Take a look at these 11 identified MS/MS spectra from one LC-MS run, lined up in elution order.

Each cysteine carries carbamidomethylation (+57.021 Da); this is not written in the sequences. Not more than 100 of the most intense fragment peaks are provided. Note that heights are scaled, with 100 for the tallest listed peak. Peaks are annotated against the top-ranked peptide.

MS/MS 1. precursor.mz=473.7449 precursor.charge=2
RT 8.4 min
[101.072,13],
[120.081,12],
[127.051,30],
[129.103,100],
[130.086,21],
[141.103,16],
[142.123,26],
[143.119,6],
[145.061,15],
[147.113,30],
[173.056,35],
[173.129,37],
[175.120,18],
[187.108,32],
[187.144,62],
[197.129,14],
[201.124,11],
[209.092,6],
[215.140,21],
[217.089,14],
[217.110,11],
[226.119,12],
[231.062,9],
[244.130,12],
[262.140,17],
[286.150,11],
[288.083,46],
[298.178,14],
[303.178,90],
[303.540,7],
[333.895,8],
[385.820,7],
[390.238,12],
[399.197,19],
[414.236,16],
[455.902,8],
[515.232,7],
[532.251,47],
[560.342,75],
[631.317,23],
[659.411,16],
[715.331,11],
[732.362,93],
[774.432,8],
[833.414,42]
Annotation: y1-H2O 129.103 | y1-NH3 130.086 | a2 145.061 | y1 147.113 | b2 173.056 | y2-H2O 244.130 | y2 262.140 | b3 288.083 | y3 390.238 | int(GLKD) 414.236 | y5 560.342 | y6 659.411 | y7 774.432
Best candidate: GDDVGLKDK
Match probability: 95%
Molecular formula: C39H67N11O16
Bond coverage: 6 of 8
Protein match: Uncharacterized protein (H312_01102, A0A059F3G4)
Observed mass: 945.475 Da

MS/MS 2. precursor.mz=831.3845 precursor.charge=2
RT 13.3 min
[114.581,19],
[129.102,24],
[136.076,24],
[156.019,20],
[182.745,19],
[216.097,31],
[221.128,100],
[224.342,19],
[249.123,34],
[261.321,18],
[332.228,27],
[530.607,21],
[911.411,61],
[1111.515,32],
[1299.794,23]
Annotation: y1-H2O 129.102 | Y immonium 136.076 | int(SQ) 216.097 | a2 221.128 | b2 249.123 | y3 332.228 | y8 911.411 | y10 1111.515
Best candidate: TFSQSTVGYDEDGKK
Match probability: 90%
Molecular formula: C71H108N18O28
Bond coverage: 4 of 14
Protein match: Glycerol-3-phosphate dehydrogenase [NAD(+)] (H312_01191, A0A059F2H4)
Observed mass: 1660.754 Da

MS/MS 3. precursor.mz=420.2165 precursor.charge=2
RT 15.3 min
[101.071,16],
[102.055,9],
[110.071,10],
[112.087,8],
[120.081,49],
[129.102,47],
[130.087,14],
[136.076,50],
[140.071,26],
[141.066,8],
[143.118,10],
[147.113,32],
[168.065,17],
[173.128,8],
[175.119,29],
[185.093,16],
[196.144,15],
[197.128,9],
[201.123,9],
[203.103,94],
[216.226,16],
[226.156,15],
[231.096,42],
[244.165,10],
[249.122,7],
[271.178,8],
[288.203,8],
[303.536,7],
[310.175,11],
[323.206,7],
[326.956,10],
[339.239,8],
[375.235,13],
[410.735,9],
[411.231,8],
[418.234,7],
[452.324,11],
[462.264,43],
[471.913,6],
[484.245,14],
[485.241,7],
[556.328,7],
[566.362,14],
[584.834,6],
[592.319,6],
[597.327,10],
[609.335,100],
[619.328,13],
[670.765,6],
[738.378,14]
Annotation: E immonium 102.055 | R-NH3 immonium 112.087 | F immonium 120.081 | int(SL-CO) 173.128 | y1 175.119 | int(SL) 201.123 | a2 203.103 | b2 231.096 | y2-NH3 271.178 | y2 288.203 | y3 375.235 | y4 462.264 | y5 609.335 | y6 738.378
Best candidate: TEFSSLR
Match probability: 99%
Molecular formula: C36H58N10O13
Bond coverage: 6 of 6
Protein match: Uncharacterized protein (H312_01270, A0A059F2P5)
Observed mass: 838.418 Da

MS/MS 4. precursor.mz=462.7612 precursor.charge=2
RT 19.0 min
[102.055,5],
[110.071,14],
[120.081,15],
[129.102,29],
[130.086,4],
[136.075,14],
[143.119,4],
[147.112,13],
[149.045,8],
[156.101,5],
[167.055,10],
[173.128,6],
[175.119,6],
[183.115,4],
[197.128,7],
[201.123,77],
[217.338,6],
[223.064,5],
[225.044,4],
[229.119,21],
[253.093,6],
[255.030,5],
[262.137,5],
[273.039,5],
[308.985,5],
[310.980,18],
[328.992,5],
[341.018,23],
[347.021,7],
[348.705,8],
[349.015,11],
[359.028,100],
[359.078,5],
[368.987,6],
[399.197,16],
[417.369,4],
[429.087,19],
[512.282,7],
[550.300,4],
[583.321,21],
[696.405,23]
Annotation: H immonium 110.071 | y1-H2O 129.102 | y1-NH3 130.086 | y1 147.112 | a2 201.123 | b2 229.119 | y2 262.137 | y6^2+ 348.705 | y3 399.197 | y4 512.282 | y5 583.321 | y6 696.405
Best candidate: DILALHDK
Match probability: 99%
Molecular formula: C41H69N11O13
Bond coverage: 6 of 7
Protein match: Cullin family profile domain-containing protein (H312_00744, A0A059F3Q7)
Observed mass: 923.508 Da

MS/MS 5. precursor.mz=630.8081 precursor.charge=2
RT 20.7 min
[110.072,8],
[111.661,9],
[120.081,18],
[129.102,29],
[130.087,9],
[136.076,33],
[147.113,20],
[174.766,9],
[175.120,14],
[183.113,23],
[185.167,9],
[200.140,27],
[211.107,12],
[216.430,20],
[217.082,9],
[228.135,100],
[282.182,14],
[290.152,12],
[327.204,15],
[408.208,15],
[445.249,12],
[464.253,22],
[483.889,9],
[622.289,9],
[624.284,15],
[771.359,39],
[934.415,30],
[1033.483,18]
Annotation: F immonium 120.081 | y1-H2O 129.102 | y1-NH3 130.087 | Y immonium 136.076 | y1 147.113 | a2 200.140 | b2-NH3 211.107 | int(SE) 217.082 | b2 228.135 | b3 327.204 | y4 408.208 | parent-NH3^2+ 622.289 | y6 624.284 | y7 771.359 | y8 934.415 | y9 1033.483
Best candidate: INVYFSESSSK
Match probability: 99%
Molecular formula: C56H85N13O20
Bond coverage: 6 of 10
Protein match: Tubulin beta chain (H312_01776, A0A059F0J8)
Observed mass: 1259.602 Da

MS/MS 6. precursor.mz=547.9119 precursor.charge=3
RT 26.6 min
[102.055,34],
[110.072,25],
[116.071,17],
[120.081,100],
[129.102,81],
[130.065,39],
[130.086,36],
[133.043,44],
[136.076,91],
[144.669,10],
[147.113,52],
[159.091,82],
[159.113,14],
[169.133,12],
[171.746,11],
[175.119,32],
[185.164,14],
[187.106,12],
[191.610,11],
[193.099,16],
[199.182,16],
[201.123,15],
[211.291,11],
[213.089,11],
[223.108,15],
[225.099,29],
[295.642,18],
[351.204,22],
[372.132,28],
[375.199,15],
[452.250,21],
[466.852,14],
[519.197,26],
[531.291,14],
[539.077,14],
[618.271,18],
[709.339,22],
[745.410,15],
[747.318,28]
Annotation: E immonium 102.055 | H immonium 110.072 | F immonium 120.081 | y1-H2O 129.102 | y1-NH3 130.086 | C(cam) immonium 133.043 | y1 147.113 | W immonium 159.091 | b2 225.099 | y3 351.204 | b3 372.132 | y4 452.250 | b4 519.197 | y5-H2O 531.291 | b5 618.271 | y6 709.339 | b6 747.318
Best candidate: SHM(ox)FVEWCPTGFK
Match probability: 99%
Molecular formula: C75H104N18O20S2
Bond coverage: 9 of 12
Protein match: Tubulin alpha chain (H312_02570, A0A059EZ94)
Observed mass: 1640.714 Da

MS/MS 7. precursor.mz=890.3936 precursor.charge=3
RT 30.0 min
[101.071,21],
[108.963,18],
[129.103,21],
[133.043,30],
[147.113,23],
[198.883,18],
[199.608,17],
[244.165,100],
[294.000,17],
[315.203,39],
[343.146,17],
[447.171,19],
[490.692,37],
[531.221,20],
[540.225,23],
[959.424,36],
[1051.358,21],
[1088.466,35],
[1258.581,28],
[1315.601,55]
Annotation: Q immonium 101.071 | y1-H2O 129.103 | C(cam) immonium 133.043 | y1 147.113 | y2 244.165 | y3 315.203 | b5 447.171 | y8 959.424 | y9 1088.466 | y11 1258.581 | y12 1315.601
Best candidate: TCGAGYTAECVAIGGLEEQEEEAPK
Match probability: 90%
Molecular formula: C110H173N29O44S2
Bond coverage: 8 of 24
Protein match: Uncharacterized protein (H312_03514, A0A059EW76)
Observed mass: 2668.159 Da

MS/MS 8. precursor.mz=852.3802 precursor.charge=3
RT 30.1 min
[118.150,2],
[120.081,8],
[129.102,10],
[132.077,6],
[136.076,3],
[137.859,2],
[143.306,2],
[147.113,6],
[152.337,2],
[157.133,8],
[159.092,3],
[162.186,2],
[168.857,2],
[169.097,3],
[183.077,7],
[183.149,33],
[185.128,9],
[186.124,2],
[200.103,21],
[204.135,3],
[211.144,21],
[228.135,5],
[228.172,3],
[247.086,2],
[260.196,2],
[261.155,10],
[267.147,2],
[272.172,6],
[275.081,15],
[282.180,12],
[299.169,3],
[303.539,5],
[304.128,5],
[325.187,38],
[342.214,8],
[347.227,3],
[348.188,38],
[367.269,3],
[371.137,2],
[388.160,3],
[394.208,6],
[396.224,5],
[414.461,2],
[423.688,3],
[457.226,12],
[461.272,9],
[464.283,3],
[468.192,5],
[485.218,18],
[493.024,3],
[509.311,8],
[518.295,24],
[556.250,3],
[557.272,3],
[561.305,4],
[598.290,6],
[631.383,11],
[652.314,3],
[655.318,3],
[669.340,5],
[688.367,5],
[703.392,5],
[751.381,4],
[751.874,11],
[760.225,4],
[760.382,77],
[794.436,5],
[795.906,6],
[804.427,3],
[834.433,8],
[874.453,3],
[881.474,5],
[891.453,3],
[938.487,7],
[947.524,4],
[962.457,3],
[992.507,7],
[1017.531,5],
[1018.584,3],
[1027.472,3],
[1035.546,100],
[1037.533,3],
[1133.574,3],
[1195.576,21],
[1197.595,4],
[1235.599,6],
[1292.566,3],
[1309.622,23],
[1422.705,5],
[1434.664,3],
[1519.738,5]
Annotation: y1-H2O 129.102 | y1 147.113 | b2-NH3 183.077 | b2 200.103 | y2 260.196 | b3 299.169 | y3 347.227 | y4 461.272 | y6 703.392 | y7 834.433 | y8 947.524 | y10 1133.574
Best candidate: AQVEGEKDMCGGCDALMELNSLK
Match probability: 90%
Molecular formula: C102H171N29O39S4
Bond coverage: 10 of 22
Protein match: Polar tube protein 2 (H312_03393, A0A059EWU7)
Observed mass: 2554.119 Da

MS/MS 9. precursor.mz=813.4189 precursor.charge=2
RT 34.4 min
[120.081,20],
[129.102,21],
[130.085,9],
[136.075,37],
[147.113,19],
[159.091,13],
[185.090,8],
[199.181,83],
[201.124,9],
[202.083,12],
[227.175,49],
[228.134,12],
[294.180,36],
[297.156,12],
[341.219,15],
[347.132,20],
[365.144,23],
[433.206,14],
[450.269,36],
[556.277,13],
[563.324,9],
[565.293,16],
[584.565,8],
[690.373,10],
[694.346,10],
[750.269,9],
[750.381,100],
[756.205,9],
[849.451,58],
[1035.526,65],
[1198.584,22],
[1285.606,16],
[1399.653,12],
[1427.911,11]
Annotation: F immonium 120.081 | y1-H2O 129.102 | y1-NH3 130.085 | Y immonium 136.075 | y1 147.113 | W immonium 159.091 | a2 199.181 | int(NS) 202.083 | b2 227.175 | int(LN) 228.134 | y2 294.180 | b3 341.219 | int(NSY-H2O) 347.132 | int(NSY) 365.144 | y4 450.269 | y5 565.293 | y7 750.381 | y8 849.451 | y9 1035.526 | y10 1198.584 | y11 1285.606 | y12 1399.653
Best candidate: ILNSYWVGQDGVFK
Match probability: 99%
Molecular formula: C77H112N18O21
Bond coverage: 10 of 13
Protein match: Ribosomal protein L15 (H312_01557, A0A059F1H3)
Observed mass: 1624.823 Da

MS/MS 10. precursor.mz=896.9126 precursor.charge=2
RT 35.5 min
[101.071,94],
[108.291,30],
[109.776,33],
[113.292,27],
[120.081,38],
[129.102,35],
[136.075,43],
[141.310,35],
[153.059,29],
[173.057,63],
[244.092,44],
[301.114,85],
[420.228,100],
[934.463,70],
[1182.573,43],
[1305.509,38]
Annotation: Q immonium 101.071 | F immonium 120.081 | y1-H2O 129.102 | Y immonium 136.075 | b2 173.057 | int(DQ) 244.092 | b3 301.114 | y3 420.228 | y8 934.463 | y10 1182.573
Best candidate: GDQYFTFGDTQICLK
Match probability: 90%
Molecular formula: C80H117N19O26S
Bond coverage: 5 of 14
Protein match: Calponin-homology (CH) domain-containing protein (H312_03170, A0A059EWM5)
Observed mass: 1791.811 Da

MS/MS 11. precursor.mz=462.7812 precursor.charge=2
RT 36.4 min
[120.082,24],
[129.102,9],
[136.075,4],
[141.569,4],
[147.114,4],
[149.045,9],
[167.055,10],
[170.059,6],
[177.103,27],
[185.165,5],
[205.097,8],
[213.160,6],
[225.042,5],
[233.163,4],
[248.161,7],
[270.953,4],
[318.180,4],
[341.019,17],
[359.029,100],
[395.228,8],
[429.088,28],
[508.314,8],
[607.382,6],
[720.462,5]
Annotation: F immonium 120.082 | y1-H2O 129.102 | y1 147.114 | a2 177.103 | b2 205.097 | y2 248.161 | b3 318.180 | y3 395.228 | y4 508.314 | y5 607.382 | y6 720.462
Best candidate: GFLVLFTK
Match probability: 99%
Molecular formula: C47H73N9O10
Bond coverage: 6 of 7
Protein match: leucyl aminopeptidase (H312_03374, A0A059EWH2)
Observed mass: 923.548 Da

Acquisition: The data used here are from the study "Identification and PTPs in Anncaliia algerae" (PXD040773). Material from Anncaliia algerae was analysed. The study sought new polar tube proteins of the microsporidian Anncaliia algerae. Polar tubes were purified from germinated spores, and their proteins were extracted in three ways (total extract, SDS extract, and sequential SDS then DTT extract) and identified by LC-MS/MS. Spores germinated 2 h at 20 °C; polar tubes sonicated and purified by centrifugation; proteins extracted (total SDS/DTT, SDS, or sequential SDS then DTT), trypsin digested; nano-LC C18, Q Exactive HF-X, data-dependent acquisition, Mascot search. Sample details: material: purified polar tubes from germinated spores; extract: total extract: 2.5% SDS with 100 mM DTT. Digestion of the proteins employed trypsin. Fragmentation was done with HCD.